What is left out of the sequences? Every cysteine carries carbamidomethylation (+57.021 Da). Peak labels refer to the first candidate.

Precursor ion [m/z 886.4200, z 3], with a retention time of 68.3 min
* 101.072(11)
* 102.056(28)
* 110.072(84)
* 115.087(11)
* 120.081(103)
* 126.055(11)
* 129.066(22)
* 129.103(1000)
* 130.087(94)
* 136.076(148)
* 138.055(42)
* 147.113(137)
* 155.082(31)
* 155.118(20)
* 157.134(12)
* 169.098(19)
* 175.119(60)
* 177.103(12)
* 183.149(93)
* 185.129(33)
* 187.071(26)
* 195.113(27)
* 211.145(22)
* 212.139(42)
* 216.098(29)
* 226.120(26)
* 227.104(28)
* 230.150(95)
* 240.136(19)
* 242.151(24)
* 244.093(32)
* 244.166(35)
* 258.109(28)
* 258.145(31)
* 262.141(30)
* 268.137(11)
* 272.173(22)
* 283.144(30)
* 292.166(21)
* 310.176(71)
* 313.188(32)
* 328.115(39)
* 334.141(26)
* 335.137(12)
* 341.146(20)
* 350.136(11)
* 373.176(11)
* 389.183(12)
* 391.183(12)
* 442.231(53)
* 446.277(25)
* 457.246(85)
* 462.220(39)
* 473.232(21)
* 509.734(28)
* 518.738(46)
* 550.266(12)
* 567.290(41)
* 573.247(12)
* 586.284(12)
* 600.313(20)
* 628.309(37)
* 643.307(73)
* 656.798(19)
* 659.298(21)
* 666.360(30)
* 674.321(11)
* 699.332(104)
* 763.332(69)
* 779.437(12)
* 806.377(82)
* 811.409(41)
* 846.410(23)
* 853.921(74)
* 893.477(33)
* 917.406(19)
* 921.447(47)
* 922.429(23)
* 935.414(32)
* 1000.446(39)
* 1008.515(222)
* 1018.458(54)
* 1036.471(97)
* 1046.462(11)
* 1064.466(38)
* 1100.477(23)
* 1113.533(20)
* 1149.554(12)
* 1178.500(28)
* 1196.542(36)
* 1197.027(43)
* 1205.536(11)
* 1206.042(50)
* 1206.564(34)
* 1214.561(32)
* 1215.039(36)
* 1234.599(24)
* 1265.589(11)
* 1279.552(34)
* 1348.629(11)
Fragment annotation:
y1 +K: 147.11
y2 +Y: 310.18
y3 +F: 457.25
y4 +E: 586.28
y5 +G: 643.31
y6 +Y: 806.38
y7 +E: 935.41
y8 +E: 1064.47
y9 +N: 1178.50
y10 +T: 1279.55
y15^2+: 917.41
b17^2+: 1036.47
y1-18: 129.10
y1-17: 130.09
y2-18: 292.17
y8-18: 1046.46
b9-17^2+: 567.29
PDD internal: 328.12
GEF internal: 334.14
EYG internal: 350.14
immonium E: 102.06
immonium F: 120.08
immonium Y: 136.08
ID: [Acetyl]-KPIWTRNPDDITNEEYGEFYK (almost certain)
Mods: acetylation on the N-terminus
Molecular formula: C121H173N29O39
Theoretical neutral mass: 2656.2445 Da
Matched intensity: 46%
Residues whose order the peaks leave open: K1-R6, N7-I11

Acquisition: In terms of species, the sample is from Homo sapiens. Sample conditions: material: primary fibroblasts; treatment: untreated control; extract: cytoplasmic fraction; method: LC-MS/MS data-dependent, Q Exactive, label-free. Precursors were fragmented using HCD.